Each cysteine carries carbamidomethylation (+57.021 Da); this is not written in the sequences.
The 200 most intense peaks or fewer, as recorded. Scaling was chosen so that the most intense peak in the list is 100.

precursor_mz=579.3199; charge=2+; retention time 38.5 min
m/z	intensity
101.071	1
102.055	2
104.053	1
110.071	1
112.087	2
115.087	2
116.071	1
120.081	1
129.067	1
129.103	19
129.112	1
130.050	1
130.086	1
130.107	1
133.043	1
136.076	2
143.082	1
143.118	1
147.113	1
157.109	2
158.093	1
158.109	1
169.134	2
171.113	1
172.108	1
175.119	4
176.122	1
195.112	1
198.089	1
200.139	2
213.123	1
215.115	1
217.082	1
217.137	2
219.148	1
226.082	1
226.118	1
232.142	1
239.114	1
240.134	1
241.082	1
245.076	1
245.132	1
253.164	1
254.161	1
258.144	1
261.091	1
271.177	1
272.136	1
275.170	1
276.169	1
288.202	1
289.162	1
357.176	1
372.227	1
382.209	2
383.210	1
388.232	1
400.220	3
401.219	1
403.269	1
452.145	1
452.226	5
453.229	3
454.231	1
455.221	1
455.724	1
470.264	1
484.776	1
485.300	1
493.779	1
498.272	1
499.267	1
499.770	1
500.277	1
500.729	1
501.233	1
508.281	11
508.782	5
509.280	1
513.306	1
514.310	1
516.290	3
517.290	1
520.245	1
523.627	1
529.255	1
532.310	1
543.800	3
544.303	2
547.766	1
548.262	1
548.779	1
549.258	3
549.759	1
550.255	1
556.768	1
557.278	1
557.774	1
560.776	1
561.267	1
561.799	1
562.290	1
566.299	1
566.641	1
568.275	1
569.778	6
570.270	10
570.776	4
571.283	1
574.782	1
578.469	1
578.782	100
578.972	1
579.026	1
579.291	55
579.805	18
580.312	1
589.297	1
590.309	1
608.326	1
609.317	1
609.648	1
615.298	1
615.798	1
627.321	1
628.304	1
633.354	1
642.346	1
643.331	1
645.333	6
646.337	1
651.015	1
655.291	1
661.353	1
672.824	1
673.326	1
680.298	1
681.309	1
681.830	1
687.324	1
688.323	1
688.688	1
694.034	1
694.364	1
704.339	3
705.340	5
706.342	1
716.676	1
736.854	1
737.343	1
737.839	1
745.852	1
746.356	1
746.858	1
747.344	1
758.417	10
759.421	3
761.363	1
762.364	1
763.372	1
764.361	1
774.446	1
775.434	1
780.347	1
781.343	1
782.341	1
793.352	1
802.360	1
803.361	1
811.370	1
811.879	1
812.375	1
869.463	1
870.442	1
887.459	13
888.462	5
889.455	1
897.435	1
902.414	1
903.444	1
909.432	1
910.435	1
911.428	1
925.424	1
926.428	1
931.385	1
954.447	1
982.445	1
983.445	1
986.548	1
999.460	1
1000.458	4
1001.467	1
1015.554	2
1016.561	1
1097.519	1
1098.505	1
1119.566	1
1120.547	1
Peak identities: 175.119 = y_1 +R | 289.162 = y_2 +N | 388.232 = y_3 +V | 516.290 = y_4 +Q | 645.333 = y_5 +E | 758.417 = y_6 +L | 887.459 = y_7 +E | 1015.554 = y_8 +K | 508.281 = y_8++ | 543.800 = y_9++ +A | 143.082 = b_2 +AA | 271.177 = b_3 +K | 400.220 = b_4 +E | 513.306 = b_5 +L | 642.346 = b_6 +E | 157.109 = y_1-H2O | 158.093 = y_1-NH3 | 272.136 = y_2-NH3 | 499.267 = y_4-NH3 | 627.321 = y_5-H2O | 628.304 = y_5-NH3 | 499.770 = y_8-NH3++ | 253.164 = b_3-H2O | 382.209 = b_4-H2O | 115.087 = a_2 | 372.227 = a_4 | 357.176 = internal EQV | 470.264 = internal LEQV | 101.071 = Q immonium | 102.055 = E immonium | 112.087 = R-NH3 immonium | 129.112 = R immonium | 176.122 = y_1 13C | 383.210 = b_4-H2O 13C | 508.782 = y_8++ 13C | 509.280 = y_8++ 13C2 | 514.310 = b_5 13C | 517.290 = y_4 13C | 544.303 = y_9++ 13C | 646.337 = y_5 13C | 759.421 = y_6 13C | 888.462 = y_7 13C | 1016.561 = y_8 13C
Suggested sequence: AAKELEQVNR 0.99
Bond coverage: 9 of 9 | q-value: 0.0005 | Neutral mass: 1156.625 Da | Peptide ends: one end was not made by the enzyme | Order taken from the database: none

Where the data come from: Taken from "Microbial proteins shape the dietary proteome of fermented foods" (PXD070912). Sample details: material: tempeh; extract: SDS lysate, S-Trap tryptic peptides. The peptides come from proteins digested with trypsin. MS2 spectra: HCD, acquired on Orbitrap Exploris 480.